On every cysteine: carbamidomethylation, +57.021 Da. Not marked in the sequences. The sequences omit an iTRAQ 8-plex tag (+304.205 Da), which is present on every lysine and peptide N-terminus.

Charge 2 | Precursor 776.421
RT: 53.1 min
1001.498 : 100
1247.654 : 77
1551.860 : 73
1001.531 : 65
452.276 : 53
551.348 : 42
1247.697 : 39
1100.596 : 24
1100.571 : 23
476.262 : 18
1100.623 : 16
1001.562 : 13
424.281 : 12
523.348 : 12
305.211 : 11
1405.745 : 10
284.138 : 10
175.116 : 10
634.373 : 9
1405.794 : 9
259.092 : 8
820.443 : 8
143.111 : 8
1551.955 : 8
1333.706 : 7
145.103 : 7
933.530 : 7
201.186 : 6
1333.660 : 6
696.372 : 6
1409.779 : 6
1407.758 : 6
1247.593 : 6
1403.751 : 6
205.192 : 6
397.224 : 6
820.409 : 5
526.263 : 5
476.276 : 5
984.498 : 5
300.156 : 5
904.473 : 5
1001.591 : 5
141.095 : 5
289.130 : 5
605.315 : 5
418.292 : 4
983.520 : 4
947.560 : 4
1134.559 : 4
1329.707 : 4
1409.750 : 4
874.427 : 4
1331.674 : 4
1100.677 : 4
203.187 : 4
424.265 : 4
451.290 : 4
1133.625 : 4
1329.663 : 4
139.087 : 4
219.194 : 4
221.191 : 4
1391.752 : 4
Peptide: FVPWIEGIMR
Certainty: 99%
Chemical formula: C67[13C]7H114N17[15N]O16S
Share of listed intensity explained: 44%
Cleavages seen: 7 of 9
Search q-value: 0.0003
Protein: Plasminogen (PLG, A0ABI7ZLQ3)
Protein's organism: Felis catus
Neutral mass: 1550.827 Da
Order not shown by the fragments: W4-I5, I8-M9
Explained peaks: 175.12 y1 | 289.13 y2-NH3 | 300.16 int. IEG | 305.21 cleaved tag | 397.22 int. PWI | 424.28 a1 | 452.28 b1 | 476.26 y4 | 523.35 a2 | 526.26 int. PWIE | 551.35 b2 | 605.32 y5 | 696.37 int. PWIEGI | 904.47 y7 | 947.56 b5 | 983.52 y8-H2O | 984.50 y8-NH3 | 1001.53 y8 | 1100.60 y9 | 1133.63 b7 | 1551.86 prec

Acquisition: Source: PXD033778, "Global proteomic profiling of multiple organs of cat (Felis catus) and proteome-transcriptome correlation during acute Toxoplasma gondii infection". The sample under study is from Felis catus. Experimental condition: time: 7 days post-infection. The proteins underwent trypsin digestion. Tandem mass spectra were obtained on TripleTOF 5600.